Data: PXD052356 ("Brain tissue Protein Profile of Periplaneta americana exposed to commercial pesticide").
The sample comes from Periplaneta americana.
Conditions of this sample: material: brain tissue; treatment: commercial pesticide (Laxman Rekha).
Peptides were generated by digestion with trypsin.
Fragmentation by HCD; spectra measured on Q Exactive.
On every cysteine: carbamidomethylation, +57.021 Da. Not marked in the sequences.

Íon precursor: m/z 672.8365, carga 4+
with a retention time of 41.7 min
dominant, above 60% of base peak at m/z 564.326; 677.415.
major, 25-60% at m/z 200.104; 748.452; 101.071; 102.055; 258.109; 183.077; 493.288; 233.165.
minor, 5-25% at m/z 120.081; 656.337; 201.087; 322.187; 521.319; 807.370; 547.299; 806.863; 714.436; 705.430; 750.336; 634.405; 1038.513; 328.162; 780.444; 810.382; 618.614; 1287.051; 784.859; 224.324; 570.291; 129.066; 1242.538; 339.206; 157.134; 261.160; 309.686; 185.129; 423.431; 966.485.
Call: AQQELEEAEERADLAEQAIAK(carb)FR [40%]
Peak assignments:
y4	564.326
y5	677.415
b2	200.104
y6	748.452
imm. Q	101.071
imm. E	102.055
int QE	258.109
b2-NH3	183.077
y3	493.288
imm. F	120.081
int EA	201.087
y2	322.187
y4-NH3	547.299
b13^2+	750.336
b3	328.162
b5	570.291
y5^2+	339.206
int LA-CO	157.134
int LA	185.129